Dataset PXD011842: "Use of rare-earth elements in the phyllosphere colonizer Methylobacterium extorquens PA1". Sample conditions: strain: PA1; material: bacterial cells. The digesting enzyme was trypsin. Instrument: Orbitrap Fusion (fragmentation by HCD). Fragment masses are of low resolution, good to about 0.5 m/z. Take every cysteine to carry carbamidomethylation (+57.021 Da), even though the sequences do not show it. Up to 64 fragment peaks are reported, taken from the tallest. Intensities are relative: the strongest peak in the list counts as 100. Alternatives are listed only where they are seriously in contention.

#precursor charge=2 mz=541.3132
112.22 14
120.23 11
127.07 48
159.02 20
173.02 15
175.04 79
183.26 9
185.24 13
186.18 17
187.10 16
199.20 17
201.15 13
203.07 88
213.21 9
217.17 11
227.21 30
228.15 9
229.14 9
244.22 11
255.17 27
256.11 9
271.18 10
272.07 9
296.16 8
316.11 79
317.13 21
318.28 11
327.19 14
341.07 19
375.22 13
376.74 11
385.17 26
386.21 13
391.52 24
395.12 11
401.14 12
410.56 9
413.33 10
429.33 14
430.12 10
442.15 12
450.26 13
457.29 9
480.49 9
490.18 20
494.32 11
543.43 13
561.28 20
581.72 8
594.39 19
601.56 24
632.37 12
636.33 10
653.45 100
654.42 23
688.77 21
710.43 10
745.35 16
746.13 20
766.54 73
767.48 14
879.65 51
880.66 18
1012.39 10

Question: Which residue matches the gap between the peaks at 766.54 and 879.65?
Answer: The gap amounts to 113.11; the matching residue is leucine or isoleucine (L/I) at residue mass 113.08.

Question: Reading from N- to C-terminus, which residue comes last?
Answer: Arginine, symbol R.

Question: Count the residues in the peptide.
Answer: Peptide length = 10 residues.

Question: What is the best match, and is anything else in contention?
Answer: AMLLNPGPLR
Match confidence: very strong, 99%

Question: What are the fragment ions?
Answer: 175.04 [y1 or a2], 203.07 [b2], 271.18 [y2-NH3], 316.11 [b3], 327.19 [y6(2+)], 385.17 [y3], 429.33 [b4], 442.15 [y4], 543.43 [b5], 636.33 [y6-NH3], 653.45 [y6], 654.42 [y6 iso1], 766.54 [y7], 767.48 [y7 iso1], 879.65 [y8], 880.66 [y8 iso1]

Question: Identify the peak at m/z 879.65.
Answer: The peak at m/z 879.65 is the ion y8, which here means the last 8 residues (LLNPGPLR), charge 1+.